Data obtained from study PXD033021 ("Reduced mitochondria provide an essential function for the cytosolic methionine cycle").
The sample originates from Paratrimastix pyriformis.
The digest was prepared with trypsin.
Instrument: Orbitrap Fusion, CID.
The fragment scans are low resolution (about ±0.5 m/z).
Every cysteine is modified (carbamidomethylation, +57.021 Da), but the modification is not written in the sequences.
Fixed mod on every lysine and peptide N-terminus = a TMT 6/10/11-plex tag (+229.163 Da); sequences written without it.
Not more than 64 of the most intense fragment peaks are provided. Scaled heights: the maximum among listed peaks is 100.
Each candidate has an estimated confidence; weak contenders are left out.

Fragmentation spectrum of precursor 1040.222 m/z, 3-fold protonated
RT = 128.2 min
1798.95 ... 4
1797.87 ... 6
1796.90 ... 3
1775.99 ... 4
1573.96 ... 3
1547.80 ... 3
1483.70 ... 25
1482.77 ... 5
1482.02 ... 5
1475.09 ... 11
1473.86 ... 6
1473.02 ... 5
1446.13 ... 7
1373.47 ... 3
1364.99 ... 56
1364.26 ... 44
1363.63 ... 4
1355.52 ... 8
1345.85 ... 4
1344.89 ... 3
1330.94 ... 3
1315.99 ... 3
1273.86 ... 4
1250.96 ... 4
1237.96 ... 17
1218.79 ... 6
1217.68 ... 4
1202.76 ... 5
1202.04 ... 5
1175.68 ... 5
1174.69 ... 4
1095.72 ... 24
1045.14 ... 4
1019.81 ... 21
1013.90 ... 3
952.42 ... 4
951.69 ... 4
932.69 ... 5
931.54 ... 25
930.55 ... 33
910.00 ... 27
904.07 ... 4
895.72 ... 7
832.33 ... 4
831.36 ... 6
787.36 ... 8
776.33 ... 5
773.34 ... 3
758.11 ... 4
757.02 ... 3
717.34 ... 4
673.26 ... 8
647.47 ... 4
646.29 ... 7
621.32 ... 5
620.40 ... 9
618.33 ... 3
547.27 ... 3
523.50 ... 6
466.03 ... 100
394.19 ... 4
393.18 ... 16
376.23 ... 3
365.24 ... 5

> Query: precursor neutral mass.
The value is 3117.644 Da, the product of (m/z − 1.00728) and 3.

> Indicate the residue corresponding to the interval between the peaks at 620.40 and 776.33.
Measured gap 155.93 versus residue mass 156.10: a match to arginine (R).

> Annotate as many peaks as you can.
y6 2+ or b7 2+ 466.03
y6 or b7 930.55
b1 393.18
y3 620.40
y10 2+ 673.26
y24-NH3 2+ 1355.52
y12 2+ 787.36
b4 646.29
y11 1473.86
b6 831.36
a1 365.24
y4 776.33
b1 M+1 394.19
b5 717.34
y8 1174.69
b10 1217.68
y15 2+ 951.69
b6 M+1 832.33
y9 1273.86
b4 M+1 647.47
b3 547.27
y1 376.23
y10 1344.89

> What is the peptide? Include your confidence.
YPGVANVTGEISEVEAVEDGPRPFK
Estimated confidence: 99%
Other contenders: none close

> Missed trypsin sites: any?
None present.